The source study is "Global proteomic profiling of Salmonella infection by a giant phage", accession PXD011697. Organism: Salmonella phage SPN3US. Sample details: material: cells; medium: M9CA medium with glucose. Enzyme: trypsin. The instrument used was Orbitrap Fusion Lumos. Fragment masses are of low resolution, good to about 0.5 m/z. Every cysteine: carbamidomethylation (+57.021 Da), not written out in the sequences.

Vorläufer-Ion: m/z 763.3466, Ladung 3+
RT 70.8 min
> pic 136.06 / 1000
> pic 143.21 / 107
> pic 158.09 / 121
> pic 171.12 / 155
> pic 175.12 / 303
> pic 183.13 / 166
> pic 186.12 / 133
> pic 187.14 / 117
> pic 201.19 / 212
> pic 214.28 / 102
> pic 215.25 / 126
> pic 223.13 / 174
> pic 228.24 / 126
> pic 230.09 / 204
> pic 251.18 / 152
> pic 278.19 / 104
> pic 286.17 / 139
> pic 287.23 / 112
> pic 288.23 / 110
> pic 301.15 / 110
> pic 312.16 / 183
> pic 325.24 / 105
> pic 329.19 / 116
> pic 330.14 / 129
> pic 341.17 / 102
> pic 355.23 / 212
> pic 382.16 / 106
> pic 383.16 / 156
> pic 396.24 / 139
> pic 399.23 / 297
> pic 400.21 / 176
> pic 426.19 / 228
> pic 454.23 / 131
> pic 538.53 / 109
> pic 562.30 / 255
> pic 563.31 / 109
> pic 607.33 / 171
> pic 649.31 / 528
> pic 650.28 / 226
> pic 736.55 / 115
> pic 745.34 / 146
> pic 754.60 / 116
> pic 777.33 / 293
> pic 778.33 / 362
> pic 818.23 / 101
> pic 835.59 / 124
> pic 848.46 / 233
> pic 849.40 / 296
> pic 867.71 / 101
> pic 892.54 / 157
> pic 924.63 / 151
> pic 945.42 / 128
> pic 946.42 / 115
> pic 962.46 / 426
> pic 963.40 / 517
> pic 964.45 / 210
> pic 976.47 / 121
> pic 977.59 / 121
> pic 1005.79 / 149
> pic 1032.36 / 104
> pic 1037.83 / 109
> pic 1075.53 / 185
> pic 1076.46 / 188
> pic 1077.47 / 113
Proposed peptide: LGDNANDVYSYLNAQ(deam)SYSHR
Conf.: 55%
Alternative assignments: LGDNANDVYSYLN(deam)AQSYSHR 30%; LGDNAN(deam)DVYSYLNAQSYSHR 5%
Positional isomers that this scan does not fully resolve.
From protein: Uncharacterized protein (SPN3US_0022, G5DEB5)
Location: 496-515
Neutral mass: 2287.018 Da
What each peak is for the leading candidate:
  136.06 imm(Y)
  649.31 y5
  963.40 y8
  962.46 b9
  778.33 y6
  175.12 y1
  399.23 y3
  849.40 y7
  562.30 y4
  650.28 y5 isotope
  964.45 y8 isotope
  1076.46 y9
  312.16 y2
  383.16 b4-NH3
  171.12 b2
  745.34 y12++
  286.17 b3
  454.23 b5-NH3
  158.09 y1-NH3
  1077.47 y9 isotope
  563.31 y4 isotope
  143.21 a2
  382.16 b4-H2O or y3-NH3
  325.24 y5++